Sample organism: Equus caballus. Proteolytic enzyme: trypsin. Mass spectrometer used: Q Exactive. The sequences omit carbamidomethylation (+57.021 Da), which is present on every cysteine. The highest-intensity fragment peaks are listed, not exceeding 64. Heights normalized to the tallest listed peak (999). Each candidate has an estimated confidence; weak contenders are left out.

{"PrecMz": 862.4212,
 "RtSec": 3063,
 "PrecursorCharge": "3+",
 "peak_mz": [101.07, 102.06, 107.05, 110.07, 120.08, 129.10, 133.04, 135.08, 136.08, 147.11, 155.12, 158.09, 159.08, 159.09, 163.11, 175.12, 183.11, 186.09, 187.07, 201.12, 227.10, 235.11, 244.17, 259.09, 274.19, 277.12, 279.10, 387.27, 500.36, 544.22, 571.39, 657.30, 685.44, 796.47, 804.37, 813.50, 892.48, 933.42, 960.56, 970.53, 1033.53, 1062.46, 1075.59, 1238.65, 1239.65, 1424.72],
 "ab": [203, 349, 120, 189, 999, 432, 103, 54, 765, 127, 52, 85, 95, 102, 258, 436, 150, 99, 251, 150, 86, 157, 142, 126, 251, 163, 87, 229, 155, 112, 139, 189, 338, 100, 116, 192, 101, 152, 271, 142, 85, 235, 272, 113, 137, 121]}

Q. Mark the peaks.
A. y1 (175.12); y2 (274.19); y3 (387.27); y4 (500.36); y5 (571.39); y6 (685.44); y7 (813.50); y8 (960.56); y9 (1075.59); y10 (1238.65); y12 (1424.72); b1 (155.12); b4 (544.22); b5 (657.30); b6 (804.37); b7 (933.42); b8 (1062.46); y1-NH3 (158.09); y7-NH3 (796.47); internal-GE-CO (159.08); internal-NA (186.09); internal-GE (187.07); internal-EE (259.09); internal-FE (277.12); internal-YD (279.10); imm(Q) (101.07); imm(E) (102.06); imm(F) (120.08); imm(C(cam)) (133.04); imm(Y) (136.08); y10 isotope (1239.65)

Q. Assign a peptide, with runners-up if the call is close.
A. (+26.02)-KNCDLFEEVGEYDFQNALIVR
Confidence: high

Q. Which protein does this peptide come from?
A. Albumin (ALB, P35747), residues 413 to 433.

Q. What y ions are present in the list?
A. y1, y2, y3, y4, y5, y6, y7, y8, y9, y10 and y12.

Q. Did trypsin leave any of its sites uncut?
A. Yes, 1; the enzyme did not cut after K1.